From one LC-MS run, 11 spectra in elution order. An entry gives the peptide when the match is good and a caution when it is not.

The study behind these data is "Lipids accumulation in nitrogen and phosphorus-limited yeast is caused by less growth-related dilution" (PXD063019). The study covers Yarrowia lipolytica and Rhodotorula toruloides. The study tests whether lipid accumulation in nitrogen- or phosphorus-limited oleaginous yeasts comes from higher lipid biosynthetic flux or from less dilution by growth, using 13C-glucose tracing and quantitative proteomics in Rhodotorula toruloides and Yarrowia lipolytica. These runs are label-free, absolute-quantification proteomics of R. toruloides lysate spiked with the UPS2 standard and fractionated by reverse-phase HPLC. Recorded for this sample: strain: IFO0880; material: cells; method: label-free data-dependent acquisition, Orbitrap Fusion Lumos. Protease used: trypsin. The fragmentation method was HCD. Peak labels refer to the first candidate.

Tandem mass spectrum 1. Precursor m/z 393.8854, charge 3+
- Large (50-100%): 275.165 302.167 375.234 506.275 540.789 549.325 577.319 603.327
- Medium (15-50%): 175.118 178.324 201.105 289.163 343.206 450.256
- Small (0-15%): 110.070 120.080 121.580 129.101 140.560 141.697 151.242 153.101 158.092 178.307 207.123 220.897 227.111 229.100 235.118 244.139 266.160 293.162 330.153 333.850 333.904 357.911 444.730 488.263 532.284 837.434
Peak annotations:
mz,ion
110.070,imm H
158.092,y1-17
175.118,y1
201.105,internal PM-28
207.123,internal PH-28
229.100,internal PM
235.118,internal PH
244.139,internal SR
289.163,b5(2+)
293.162,y5-18(2+)
302.167,y5(2+)
343.206,b3
375.234,y3
444.730,b8-18(2+)
488.263,y4-18
506.275,y4
540.789,y9(2+)
549.325,a5
577.319,b5
603.327,y5
837.434,y7
Putative peptide: VSRPHPMTVR (prob. 0.99)

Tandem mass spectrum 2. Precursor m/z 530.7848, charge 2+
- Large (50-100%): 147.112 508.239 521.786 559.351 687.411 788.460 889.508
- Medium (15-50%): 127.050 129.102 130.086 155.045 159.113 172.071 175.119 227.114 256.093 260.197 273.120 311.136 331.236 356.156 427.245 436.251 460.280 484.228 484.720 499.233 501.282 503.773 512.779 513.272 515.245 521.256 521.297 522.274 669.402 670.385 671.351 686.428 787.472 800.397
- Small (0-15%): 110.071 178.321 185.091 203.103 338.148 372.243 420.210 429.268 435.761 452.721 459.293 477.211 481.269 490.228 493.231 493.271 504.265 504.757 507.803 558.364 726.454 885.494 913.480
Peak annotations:
mz,ion
129.102,y1-18
130.086,y1-17
147.112,y1
155.045,b2-17
172.071,b2
203.103,internal TT
256.093,b3-17
260.197,y2
273.120,b3
331.236,y3
356.156,b4-18
436.251,y8-18(2+)
460.280,y4
493.271,y9-18(2+)
521.786,precursor-18(2+)
522.274,precursor-17(2+)
559.351,y5
670.385,y6-17
687.411,y6
788.460,y7
889.508,y8
Putative peptide: GNTTQVQ(+0.98)AIK (prob. 0.90); alternatively GNTTQ(+0.98)VQAIK (prob. 0.05)
Too few site-determining ions to place the modification firmly.

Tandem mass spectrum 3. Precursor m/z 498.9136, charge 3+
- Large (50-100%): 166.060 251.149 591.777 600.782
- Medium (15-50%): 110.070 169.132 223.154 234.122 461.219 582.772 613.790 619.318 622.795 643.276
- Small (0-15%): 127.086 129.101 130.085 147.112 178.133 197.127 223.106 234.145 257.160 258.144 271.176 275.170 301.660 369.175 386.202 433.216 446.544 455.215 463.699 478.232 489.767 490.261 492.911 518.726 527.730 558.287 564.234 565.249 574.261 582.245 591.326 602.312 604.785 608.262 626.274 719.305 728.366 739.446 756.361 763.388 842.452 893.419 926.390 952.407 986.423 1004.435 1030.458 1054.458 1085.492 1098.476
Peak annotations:
mz,ion
110.070,imm H
129.101,y1-18
130.085,y1-17
147.112,y1
223.154,a2
251.149,b2
257.160,y2-18
258.144,y2-17
275.170,y2
301.660,y5(2+)
386.202,y3-18
461.219,y12(3+)
492.911,precursor-18(3+)
602.312,y5
613.790,y11-18(2+)
622.795,y11(2+)
643.276,b6
728.366,a7
756.361,b7
893.419,b8
1030.458,y9-18
Putative peptide: IHPVGDLHPTEQK, carrying an aluminium ion in place of three protons (+23.958 Da) at an undetermined site (prob. 0.90)

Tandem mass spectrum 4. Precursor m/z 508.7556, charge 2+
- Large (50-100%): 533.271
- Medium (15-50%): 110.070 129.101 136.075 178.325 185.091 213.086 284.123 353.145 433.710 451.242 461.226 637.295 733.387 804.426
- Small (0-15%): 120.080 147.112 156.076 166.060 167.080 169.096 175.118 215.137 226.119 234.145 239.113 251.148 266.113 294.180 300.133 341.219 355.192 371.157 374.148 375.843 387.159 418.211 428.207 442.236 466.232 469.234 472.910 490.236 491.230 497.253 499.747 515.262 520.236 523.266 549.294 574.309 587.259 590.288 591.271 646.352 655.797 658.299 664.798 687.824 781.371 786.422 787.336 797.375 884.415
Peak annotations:
mz,ion
129.101,y1-18
147.112,y1
169.096,internal PA
185.091,a2
213.086,b2
234.145,y2
266.113,b3-18
284.123,b3
300.133,internal PW(+15.99)
353.145,b4-18
371.157,b4
418.211,y3-18
442.236,y8-18(2+)
451.242,y8(2+)
466.232,b5-18
499.747,precursor-18(2+)
515.262,y4-18
533.271,y4
646.352,y5
733.387,y6
786.422,y7-18
804.426,y7
Putative peptide: DPASIPW(+15.99)SK (prob. 0.70); alternatively another sequence or form (prob. 0.30)

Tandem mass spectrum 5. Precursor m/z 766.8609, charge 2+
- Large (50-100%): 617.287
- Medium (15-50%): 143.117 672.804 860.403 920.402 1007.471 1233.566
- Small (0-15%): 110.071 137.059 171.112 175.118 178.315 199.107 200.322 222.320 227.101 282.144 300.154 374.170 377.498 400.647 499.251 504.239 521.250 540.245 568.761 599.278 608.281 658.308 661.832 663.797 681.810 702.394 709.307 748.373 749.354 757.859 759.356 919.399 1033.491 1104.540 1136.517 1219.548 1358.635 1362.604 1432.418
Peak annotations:
mz,ion
110.071,imm H
143.117,a2
171.112,b2
175.118,y1
199.107,internal EP-28
227.101,internal EP
282.144,b3-18
300.154,b3
374.170,internal PEF
504.239,y8(2+)
521.250,y4
568.761,y9(2+)
608.281,y10-18(2+)
617.287,y10(2+)
658.308,y5
672.804,y11-18(2+)
681.810,y11(2+)
757.859,precursor-18(2+)
759.356,y6
860.403,y7
1007.471,y8
1136.517,y9
1233.566,y10
1362.604,y11
Putative peptide: GLEPEFTTHNTMR (prob. 0.99)

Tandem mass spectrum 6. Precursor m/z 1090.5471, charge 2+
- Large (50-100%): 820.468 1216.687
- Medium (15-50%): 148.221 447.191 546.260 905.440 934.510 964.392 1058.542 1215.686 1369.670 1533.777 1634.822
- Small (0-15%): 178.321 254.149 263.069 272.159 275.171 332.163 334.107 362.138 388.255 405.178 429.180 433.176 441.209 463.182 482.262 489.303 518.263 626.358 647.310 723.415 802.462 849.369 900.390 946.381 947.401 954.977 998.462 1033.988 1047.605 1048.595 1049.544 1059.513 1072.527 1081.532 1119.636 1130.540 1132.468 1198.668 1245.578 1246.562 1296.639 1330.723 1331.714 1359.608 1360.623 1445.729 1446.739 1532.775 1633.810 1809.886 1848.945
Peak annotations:
mz,ion
254.149,internal TLG-18
263.069,internal M(+15.99)D
272.159,internal TLG
275.171,y3
332.163,b3
334.107,internal AM(+15.99)D
362.138,internal M(+15.99)DV
388.255,y4
429.180,b4-18
433.176,internal AM(+15.99)DV
447.191,b4
463.182,internal M(+15.99)DVT
482.262,b5-64
489.303,y5
518.263,a5
546.260,b5
626.358,y6
647.310,b6
723.415,y7
802.462,y8-18
820.468,y8
849.369,b8
900.390,b9-64
934.510,y9
946.381,b9-18
964.392,b9
1047.605,y10
1081.532,precursor-17(2+)
1132.468,b11
1198.668,y12-17
1215.686,y12
1216.687,y12 13C
1245.578,b12
1330.723,y13
1359.608,b13
1360.623,b13 13C
1445.729,y14
1446.739,y14 13C
1532.775,y15
1533.777,y15 13C
1633.810,y16
1634.822,y16 13C
Putative peptide: LAM(+15.99)DVTSDDPALNPPHTLGAK selected as M+1 (prob. 0.90)

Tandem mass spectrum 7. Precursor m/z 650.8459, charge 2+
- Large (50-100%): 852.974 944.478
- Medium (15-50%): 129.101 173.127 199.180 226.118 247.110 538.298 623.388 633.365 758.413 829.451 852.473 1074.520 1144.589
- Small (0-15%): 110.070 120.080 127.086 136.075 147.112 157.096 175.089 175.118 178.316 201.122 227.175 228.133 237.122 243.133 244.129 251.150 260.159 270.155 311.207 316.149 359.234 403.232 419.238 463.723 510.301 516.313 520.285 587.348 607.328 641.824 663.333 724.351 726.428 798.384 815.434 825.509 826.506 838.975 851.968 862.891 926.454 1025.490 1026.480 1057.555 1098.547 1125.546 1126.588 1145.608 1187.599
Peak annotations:
mz,ion
129.101,a2
157.096,b2
175.118,y1
226.118,b3-18
244.129,b3
316.149,internal SID
403.232,y3
516.313,y4
520.285,y10-18(2+)
587.348,y5
758.413,y7
829.451,y8
926.454,y9-18
944.478,y9
1057.555,y10
1144.589,y11
Putative peptide: GVSIDAGNALVER (prob. 0.99)

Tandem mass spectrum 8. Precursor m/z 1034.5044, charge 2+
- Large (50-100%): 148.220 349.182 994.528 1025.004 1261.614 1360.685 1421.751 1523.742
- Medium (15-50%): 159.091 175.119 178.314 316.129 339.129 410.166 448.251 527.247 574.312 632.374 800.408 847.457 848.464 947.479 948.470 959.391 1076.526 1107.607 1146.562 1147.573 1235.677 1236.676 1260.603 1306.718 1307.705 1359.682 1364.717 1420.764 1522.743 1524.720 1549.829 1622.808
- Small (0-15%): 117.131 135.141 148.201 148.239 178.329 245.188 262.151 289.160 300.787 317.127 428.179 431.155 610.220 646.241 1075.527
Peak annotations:
mz,ion
159.091,imm W
175.119,y1
289.160,y2
428.179,b5-18
527.247,b6-18
574.312,y4
800.408,y6
947.479,y7
1025.004,precursor-18(2+)
1075.527,y8
1076.526,y8 13C
1146.562,y9
1147.573,y9 13C
1260.603,y10
1261.614,y10 13C
1359.682,y11
1360.685,y11 13C
1522.743,y12
1523.742,y12 13C
Putative peptide: Q(+0.98)GSTAVYVNAQFPEWVNR selected as M+1 (prob. 0.50); alternatively QGSTAVYVN(+0.98)AQFPEWVNR selected as M+1 (prob. 0.25); alternatively QGSTAVYVNAQFPEWVNR selected as M+2 (prob. 0.15)
Deamidation and a 13C precursor both add about 1 Da.

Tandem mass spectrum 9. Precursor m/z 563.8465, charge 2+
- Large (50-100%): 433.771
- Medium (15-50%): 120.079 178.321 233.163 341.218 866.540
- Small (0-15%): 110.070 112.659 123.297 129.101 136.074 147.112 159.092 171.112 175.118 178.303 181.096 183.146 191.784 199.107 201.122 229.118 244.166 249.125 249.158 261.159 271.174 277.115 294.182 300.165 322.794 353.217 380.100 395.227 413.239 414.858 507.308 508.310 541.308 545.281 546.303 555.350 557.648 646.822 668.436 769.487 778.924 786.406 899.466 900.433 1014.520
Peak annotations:
mz,ion
120.079,imm F
129.101,y1-18
147.112,y1
171.112,internal PT-28
181.096,internal PT-18
199.107,internal PT
233.163,a2
244.166,y2
261.159,b2
341.218,y3
413.239,internal PTIT
433.771,y8(2+)
507.308,y9(2+)
555.350,y5
668.436,y6
769.487,y7
866.540,y8
Putative peptide: LFPTITIPPK (prob. 0.99)

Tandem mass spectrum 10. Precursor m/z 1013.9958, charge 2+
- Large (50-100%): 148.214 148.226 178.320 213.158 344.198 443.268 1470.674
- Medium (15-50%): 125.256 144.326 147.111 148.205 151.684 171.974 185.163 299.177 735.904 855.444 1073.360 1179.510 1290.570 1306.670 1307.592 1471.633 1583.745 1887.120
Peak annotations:
mz,ion
147.111,y1
185.163,a2
213.158,b2
344.198,b3
443.268,b4
1179.510,y10
1290.570,y11-17
1307.592,y11
1583.745,y13
Putative peptide: VLMVLYQNDIM(+15.99)DEDAIK selected as M+1 (prob. 0.85); alternatively another sequence or form (prob. 0.15)

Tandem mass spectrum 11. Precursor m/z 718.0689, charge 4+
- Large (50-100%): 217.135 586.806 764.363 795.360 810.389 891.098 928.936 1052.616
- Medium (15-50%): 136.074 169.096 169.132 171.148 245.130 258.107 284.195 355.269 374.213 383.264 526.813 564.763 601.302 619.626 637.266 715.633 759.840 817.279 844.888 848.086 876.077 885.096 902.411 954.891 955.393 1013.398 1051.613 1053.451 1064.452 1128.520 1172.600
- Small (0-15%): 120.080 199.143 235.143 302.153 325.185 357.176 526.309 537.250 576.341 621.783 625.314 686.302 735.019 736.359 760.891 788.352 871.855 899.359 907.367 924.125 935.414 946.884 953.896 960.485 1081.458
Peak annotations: nothing assigned
Putative peptide: no confident match